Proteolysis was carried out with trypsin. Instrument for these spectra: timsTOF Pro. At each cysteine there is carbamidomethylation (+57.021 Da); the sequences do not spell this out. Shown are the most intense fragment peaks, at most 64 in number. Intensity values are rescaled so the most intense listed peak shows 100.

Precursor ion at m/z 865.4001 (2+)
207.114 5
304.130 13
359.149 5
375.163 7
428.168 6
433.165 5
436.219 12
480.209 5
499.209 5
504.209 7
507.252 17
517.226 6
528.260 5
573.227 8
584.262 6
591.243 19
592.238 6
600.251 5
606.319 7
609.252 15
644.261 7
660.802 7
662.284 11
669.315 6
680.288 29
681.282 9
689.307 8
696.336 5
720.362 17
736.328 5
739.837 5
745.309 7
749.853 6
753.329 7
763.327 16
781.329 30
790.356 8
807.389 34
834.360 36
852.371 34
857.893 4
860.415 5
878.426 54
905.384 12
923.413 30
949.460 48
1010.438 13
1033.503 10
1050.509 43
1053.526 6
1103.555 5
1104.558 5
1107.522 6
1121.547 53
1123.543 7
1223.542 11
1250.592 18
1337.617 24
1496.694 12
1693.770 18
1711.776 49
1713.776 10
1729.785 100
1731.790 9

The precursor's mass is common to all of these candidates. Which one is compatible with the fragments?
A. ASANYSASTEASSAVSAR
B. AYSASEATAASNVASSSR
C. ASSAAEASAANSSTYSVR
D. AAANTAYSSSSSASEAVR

B, i.e. AYSASEATAASNVASSSR.

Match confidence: high, 99%
Fragment matches: y4+ at 436.22; y5+ at 507.25; y6+ at 606.32; y7+ at 720.36; y8+ at 807.39; y9+ at 878.43; y10+ at 949.46; y11+ at 1050.51; y12+ at 1121.55; y13+ at 1250.59; y14+ at 1337.62; y14++ at 669.32; b5+ at 480.21; b6+ at 609.25; b7+ at 680.29; b8+ at 781.33; b9+ at 852.37; b10+ at 923.41; b11+ at 1010.44; b13+ at 1223.54; y8-NH3+ at 790.36; y9-H2O+ at 860.42; y11-NH3+ at 1033.50; y12-H2O+ at 1103.56; y14-NH3++ at 660.80; y15-NH3++ at 696.34; y16-NH3++ at 739.84; b3-H2O+ at 304.13; b4-H2O+ at 375.16; b6-H2O+ at 591.24; b7-H2O+ at 662.28; b8-H2O+ at 763.33; b9-H2O+ at 834.36; b10-H2O+ at 905.38; a2+ at 207.11; p+ at 1729.79; y12-H2O+ iso1 at 1104.56